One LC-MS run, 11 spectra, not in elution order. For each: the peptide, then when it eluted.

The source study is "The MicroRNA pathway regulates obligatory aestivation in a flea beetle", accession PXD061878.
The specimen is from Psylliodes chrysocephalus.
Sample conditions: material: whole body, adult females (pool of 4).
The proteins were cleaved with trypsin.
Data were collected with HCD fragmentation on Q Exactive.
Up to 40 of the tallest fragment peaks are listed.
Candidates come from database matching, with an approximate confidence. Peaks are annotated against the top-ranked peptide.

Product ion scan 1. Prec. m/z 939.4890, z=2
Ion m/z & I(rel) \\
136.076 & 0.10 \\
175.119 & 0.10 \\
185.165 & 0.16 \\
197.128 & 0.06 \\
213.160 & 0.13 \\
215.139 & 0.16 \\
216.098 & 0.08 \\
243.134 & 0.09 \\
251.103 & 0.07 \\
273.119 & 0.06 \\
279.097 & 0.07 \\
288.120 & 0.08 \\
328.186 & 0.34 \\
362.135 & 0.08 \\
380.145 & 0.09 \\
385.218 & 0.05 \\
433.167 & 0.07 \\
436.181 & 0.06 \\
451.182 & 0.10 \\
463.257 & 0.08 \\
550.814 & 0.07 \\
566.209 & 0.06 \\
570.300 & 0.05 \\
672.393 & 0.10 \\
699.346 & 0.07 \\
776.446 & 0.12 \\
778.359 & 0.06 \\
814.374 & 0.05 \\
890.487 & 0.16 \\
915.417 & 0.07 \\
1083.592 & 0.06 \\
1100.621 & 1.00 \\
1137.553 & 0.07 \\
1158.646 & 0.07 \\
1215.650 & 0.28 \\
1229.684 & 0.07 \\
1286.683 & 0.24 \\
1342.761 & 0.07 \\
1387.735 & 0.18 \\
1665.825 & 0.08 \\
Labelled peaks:
1100.62: y10+
328.19: b3+
1215.65: y11+
1286.68: y12+
1387.74: y13+
890.49: y8+
185.17: a2+
213.16: b2+
776.45: y7+
175.12: y1+
451.18: int. DYTA
136.08: immonium Y
380.15: int. DYT
288.12: int. TAD
1665.83: y15+
362.14: int. DYT-H2O
550.81: y10++
251.10: int. DY-CO
279.10: int. DY
1083.59: y10-NH3+
778.36: b7+
Plausible peptides:
* IVDYTADPINGFNALVR [99%]
Looks chimeric with: ELASEC[Carbamidomethyl]GFEVDDEGAFVIDHLNYDITDEGQHTK [z=4] - b2+ 243.13, y3+ 385.22, y5+ 570.30, y6+ 699.35, y7+ 814.37, y8+ 915.42
Retention time: 69.8 min

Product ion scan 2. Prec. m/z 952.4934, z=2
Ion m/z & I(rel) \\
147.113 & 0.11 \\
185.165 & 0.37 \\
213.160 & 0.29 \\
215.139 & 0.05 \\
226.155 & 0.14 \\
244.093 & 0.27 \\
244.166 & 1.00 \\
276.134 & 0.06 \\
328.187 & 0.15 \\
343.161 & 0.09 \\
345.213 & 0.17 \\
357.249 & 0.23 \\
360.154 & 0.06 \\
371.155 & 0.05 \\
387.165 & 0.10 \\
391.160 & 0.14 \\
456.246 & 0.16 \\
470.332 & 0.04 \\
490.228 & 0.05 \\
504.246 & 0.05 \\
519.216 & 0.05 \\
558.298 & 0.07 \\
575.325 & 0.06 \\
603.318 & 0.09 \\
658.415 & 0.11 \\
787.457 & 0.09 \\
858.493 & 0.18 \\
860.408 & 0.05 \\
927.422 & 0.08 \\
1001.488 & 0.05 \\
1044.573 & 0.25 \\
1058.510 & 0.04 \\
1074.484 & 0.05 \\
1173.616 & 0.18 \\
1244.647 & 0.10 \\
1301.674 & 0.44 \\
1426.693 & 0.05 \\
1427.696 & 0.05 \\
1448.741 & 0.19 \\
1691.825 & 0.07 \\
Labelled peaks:
244.17: y2+
1301.67: y12+
185.17: a2+
213.16: b2+
244.09: int. DQ
1044.57: y9+
357.25: y3+
1448.74: y13+
1173.62: y10+
858.49: y8+
456.25: b4+
328.19: b3+
391.16: int. DQF
226.16: y2-H2O+
147.11: y1+
658.42: y6+
387.17: int. AEW
1244.65: y11+
787.46: y7+
343.16: int. VDQ
603.32: b5+
1691.83: y15+
276.13: int. QF
860.41: b8+
490.23: int. VDQF
215.14: int. TI
470.33: y4+
Plausible peptides:
* LVDQFGAEWAESTIIPK [99%]
Retention time: 71.6 min

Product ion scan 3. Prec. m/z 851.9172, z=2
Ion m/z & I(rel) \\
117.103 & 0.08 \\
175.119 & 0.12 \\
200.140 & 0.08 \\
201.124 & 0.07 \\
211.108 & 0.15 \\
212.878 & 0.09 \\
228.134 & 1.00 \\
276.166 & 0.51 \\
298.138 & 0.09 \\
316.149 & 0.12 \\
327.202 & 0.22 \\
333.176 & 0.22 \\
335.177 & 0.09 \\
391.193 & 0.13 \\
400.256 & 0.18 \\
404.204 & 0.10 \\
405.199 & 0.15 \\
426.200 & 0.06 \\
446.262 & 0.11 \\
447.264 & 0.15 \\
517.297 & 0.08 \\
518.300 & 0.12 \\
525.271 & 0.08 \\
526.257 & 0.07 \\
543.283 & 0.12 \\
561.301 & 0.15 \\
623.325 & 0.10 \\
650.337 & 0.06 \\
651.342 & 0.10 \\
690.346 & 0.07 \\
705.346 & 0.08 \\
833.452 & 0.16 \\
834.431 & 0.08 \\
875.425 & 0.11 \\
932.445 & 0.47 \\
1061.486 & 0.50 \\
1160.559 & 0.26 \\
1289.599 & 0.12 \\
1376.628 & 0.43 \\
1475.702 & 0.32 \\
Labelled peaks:
228.13: b2+
276.17: y2+
1061.49: y10+
932.45: y9+
1376.63: y13+
1475.70: y14+
1160.56: y11+
327.20: b3+
211.11: b2-NH3+
561.30: y5+
391.19: y3+
175.12: y1+
316.15: int. VSE
1289.60: y12+
543.28: b5+
875.43: y8+
298.14: int. VSE-H2O
525.27: b5-H2O+
200.14: a2+
526.26: b5-NH3+
690.35: y6+
Plausible peptides:
* VQVSEVEGGQEGIDTR [99%]
Retention time: 27.3 min

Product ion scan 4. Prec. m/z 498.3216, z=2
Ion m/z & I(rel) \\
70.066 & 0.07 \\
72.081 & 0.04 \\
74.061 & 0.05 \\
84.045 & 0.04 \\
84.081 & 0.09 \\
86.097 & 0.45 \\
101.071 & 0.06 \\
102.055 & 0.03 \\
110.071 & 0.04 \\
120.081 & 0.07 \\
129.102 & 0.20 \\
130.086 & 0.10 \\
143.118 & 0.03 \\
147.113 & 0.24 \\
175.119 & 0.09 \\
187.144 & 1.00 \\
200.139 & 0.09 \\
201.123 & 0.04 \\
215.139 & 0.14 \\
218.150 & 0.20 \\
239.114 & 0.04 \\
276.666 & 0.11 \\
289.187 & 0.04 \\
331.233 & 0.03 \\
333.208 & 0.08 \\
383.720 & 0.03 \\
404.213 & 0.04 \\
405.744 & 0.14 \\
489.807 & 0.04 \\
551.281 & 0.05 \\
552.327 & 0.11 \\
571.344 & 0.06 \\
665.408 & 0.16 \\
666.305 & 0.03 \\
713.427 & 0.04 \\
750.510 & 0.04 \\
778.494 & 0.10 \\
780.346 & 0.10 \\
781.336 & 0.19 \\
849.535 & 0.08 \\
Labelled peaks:
86.10: immonium L/I
147.11: y1+
218.15: y2+
129.10: y1-H2O+
665.41: b6+
552.33: b5+
276.67: b5++
130.09: y1-NH3+
778.49: b7+
84.08: immonium K-NH3
200.14: y2-H2O+
333.21: b6++
849.54: b8+
70.07: immonium P
101.07: immonium Q
489.81: precursor-NH3++
84.05: immonium Q-NH3
201.12: y2-NH3+
331.23: y3+
Plausible peptides:
* RGPIQLLAK [99%]
Retention time: 24.4 min

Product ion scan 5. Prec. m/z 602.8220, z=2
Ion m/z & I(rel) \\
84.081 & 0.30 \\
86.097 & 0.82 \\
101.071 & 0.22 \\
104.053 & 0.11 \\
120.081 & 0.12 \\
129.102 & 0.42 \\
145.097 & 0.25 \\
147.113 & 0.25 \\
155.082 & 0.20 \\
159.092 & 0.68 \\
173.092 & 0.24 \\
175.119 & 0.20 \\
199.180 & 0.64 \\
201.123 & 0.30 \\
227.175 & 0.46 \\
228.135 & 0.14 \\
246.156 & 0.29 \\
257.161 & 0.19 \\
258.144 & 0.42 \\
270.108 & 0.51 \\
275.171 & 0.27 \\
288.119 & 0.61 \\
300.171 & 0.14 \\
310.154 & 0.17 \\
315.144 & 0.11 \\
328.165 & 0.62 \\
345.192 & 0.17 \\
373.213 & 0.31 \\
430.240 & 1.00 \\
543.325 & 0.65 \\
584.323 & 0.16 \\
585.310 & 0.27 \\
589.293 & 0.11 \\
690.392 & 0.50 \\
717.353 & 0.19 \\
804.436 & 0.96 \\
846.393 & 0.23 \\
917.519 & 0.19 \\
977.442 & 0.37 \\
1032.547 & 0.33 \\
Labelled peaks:
430.24: y4+
804.44: y7+
86.10: immonium L/I
543.33: y5+
288.12: b3+
270.11: b3-H2O+
690.39: y6+
1032.55: y9+
145.10: a2+
173.09: b2+
155.08: b2-H2O+
175.12: y1+
917.52: y8+
228.14: int. IN
120.08: immonium F
Plausible peptides:
* ATDINFIGPTR [99%]
Looks chimeric with: LLMEQIDDAR [z=2] - b2+ 227.18, y2+ 246.16, y5+ 589.29, y6+ 717.35, y7+ 846.39, y8+ 977.44
Retention time: 37.5 min

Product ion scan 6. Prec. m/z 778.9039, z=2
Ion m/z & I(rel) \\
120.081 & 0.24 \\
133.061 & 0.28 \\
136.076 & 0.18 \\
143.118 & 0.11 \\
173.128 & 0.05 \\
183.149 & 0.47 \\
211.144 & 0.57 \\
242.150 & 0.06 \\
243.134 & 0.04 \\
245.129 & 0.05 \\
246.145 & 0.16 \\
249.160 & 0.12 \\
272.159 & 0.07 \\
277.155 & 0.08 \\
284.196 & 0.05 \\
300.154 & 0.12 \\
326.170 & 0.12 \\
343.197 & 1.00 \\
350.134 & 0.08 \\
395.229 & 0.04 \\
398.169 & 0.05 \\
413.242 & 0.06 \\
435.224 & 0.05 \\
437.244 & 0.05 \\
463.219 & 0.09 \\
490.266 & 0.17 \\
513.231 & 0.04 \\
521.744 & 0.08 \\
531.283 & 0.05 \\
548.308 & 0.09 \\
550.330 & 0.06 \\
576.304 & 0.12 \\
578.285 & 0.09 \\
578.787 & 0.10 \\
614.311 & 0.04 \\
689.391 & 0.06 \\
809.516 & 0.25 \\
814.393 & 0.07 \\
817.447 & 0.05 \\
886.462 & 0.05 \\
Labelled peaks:
343.20: y3+
211.14: int. PL
183.15: int. PL-CO
133.06: y1+
120.08: immonium F
136.08: immonium Y
490.27: y4+
246.15: y2+
249.16: a2+
300.15: int. EGL
576.30: b5+
326.17: y3-NH3+
463.22: b4+
548.31: a5+
277.16: b2+
350.13: int. YEG
242.15: int. LQ
413.24: int. EGLL
689.39: b6+
284.20: int. GLL
245.13: int. FP
886.46: b8-H2O+
435.22: a4+
817.45: b7+
398.17: int. SYF
Plausible peptides:
* IYEGLLQSYFPLN [99%]
Retention time: 86.3 min

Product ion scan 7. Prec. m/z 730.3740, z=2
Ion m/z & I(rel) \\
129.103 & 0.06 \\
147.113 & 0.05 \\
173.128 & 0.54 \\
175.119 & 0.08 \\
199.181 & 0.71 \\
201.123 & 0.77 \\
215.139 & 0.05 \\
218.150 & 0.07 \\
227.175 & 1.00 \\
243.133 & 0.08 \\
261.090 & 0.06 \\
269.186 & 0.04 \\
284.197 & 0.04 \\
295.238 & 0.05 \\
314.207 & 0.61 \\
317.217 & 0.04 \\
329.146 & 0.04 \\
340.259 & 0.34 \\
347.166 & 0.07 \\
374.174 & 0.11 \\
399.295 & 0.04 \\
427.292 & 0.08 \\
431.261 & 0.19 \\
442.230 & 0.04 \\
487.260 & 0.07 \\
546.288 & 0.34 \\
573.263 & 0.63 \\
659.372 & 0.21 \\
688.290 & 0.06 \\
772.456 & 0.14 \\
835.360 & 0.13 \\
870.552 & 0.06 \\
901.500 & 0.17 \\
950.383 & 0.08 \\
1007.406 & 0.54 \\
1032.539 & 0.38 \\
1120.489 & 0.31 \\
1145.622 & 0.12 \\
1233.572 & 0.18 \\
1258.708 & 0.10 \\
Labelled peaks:
227.18: b2+
199.18: a2+
573.26: y5+
1007.41: y9+
340.26: b3+
1120.49: y10+
1233.57: y11+
772.46: b7+
835.36: y7+
175.12: y1+
950.38: y8+
347.17: y3+
688.29: y6+
284.20: int. LLG
Plausible peptides:
* ILLLGDFDPEGDR [99%]
Retention time: 71.1 min

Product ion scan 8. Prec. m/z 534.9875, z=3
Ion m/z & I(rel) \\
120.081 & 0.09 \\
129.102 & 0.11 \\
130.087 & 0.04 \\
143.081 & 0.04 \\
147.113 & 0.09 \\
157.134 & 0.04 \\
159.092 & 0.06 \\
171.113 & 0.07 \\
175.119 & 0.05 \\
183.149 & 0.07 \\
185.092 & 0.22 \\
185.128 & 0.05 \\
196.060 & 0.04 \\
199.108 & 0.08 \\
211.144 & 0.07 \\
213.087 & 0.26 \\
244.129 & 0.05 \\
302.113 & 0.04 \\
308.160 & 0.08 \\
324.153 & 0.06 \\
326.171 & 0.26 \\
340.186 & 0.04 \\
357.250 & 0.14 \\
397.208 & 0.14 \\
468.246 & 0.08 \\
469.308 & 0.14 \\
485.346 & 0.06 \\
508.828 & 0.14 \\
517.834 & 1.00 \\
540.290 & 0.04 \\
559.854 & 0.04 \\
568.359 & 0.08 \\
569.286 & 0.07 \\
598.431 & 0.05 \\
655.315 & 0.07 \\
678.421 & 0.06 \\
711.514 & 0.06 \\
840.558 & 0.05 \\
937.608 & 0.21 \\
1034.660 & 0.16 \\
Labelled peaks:
517.83: y9++
326.17: b3+
213.09: b2+
185.09: a2+
937.61: y8+
1034.66: y9+
397.21: b4+
357.25: y3+
469.31: y8++
508.83: y9-H2O++
129.10: y1-H2O+
147.11: y1+
308.16: b3-H2O+
568.36: y10++
199.11: int. TP
468.25: b5+
183.15: int. PL-CO
171.11: int. TP-CO
211.14: int. PL
485.35: y4+
324.15: int. PPE
711.51: y6+
678.42: int. PPEIIK
598.43: y5+
185.13: int. LA
840.56: y7+
244.13: int. AAT
340.19: int. PEI
130.09: y1-NH3+
157.13: int. LA-CO
143.08: int. AA
Plausible peptides:
* DPLAATPPEIIKPLK [99%]
Retention time: 49.4 min

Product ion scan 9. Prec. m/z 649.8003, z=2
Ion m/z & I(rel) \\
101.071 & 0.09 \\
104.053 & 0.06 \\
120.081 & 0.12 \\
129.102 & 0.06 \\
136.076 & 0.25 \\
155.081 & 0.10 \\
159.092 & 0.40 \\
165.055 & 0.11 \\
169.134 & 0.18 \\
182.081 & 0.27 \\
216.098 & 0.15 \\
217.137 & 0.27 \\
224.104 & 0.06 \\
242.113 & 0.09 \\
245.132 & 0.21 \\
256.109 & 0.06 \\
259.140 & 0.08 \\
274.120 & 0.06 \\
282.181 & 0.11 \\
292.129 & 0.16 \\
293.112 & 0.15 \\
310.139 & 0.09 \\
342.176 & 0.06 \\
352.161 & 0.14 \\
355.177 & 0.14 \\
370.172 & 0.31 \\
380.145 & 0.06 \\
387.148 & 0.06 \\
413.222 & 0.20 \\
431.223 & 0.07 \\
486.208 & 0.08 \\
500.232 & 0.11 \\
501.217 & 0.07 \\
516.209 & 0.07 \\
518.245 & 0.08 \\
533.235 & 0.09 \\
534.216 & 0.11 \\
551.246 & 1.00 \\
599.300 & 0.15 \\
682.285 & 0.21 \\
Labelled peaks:
551.25: y5+
159.09: immonium W
370.17: int. PGSQ
217.14: a2+
182.08: y1+
136.08: immonium Y
682.29: y6+
245.13: b2+
292.13: y2-H2O+
599.30: b5-H2O+
216.10: int. SQ
293.11: y2-NH3+
500.23: b4-H2O+
534.22: y5-NH3+
155.08: int. PG
310.14: y2+
533.24: y5-H2O+
242.11: int. PGS
101.07: immonium Q
518.25: b4+
256.11: int. WS-H2O
274.12: int. WS
104.05: immonium M
380.15: y3-NH3+
224.10: int. PGS-H2O
Plausible peptides:
* LMWSVMPGSQY [99%]
Retention time: 75.2 min

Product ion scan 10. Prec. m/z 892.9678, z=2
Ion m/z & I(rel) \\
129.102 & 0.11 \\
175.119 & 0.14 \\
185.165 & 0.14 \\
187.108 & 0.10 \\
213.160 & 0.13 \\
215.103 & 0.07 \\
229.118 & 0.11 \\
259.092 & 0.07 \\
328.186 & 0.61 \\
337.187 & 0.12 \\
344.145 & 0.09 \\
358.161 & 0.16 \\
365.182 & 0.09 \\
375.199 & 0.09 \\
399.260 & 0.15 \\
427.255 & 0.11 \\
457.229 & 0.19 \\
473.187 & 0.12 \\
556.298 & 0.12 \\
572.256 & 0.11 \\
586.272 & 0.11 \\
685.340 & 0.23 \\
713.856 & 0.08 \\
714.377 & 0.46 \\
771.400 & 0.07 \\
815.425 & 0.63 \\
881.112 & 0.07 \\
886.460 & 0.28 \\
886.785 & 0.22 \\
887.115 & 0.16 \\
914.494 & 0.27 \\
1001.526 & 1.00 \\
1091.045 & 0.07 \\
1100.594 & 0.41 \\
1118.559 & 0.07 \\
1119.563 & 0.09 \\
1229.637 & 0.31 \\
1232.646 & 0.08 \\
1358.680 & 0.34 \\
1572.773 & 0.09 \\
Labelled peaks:
1001.53: y9+
815.43: y7+
328.19: b3+
714.38: y6+
1100.59: y10+
1358.68: y12+
1229.64: y11+
914.49: y8+
685.34: b6+
457.23: int. LDVE
358.16: int. VEE
399.26: a4+
185.17: a2+
175.12: y1+
213.16: b2+
473.19: int. DVEE
556.30: b5+
427.26: b4+
229.12: int. LD
187.11: int. VS
344.15: int. DVE
375.20: y3+
1572.77: y14+
215.10: int. DV
259.09: int. EE
Plausible peptides:
* VLDVEEVSVTPIEAER [99%]
Retention time: 56.3 min

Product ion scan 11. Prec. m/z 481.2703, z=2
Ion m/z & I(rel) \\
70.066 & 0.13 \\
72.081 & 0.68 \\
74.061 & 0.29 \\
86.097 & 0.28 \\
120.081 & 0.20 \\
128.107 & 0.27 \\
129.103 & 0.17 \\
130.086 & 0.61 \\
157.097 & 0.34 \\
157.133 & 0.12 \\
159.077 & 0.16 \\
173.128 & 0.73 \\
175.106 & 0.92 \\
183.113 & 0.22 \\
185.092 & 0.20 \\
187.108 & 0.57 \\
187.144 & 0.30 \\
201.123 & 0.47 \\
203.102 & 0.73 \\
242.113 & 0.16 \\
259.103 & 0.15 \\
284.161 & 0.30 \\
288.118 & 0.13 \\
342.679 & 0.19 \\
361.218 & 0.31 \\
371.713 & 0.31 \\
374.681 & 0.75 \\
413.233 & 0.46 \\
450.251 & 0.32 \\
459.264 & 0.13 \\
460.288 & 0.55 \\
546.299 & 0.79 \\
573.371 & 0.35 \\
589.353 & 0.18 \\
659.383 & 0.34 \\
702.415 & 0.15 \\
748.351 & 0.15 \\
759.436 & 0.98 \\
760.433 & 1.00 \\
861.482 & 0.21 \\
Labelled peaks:
759.44: y7+
175.11: a2+
203.10: b2+
72.08: immonium V
460.29: y4+
573.37: y5+
361.22: y3+
74.06: a1+
86.10: immonium L/I
185.09: b2-H2O+
242.11: b3-H2O+
702.42: y6+
288.12: int. TGE
Plausible peptides:
* TTGEIVSVR [99%]
Looks chimeric with: VTTLSNGLR [z=2] - b2+ 201.12, y4+ 459.26, y5+ 546.30, y6+ 659.38, y7+ 760.43, y8+ 861.48
Retention time: 21.3 min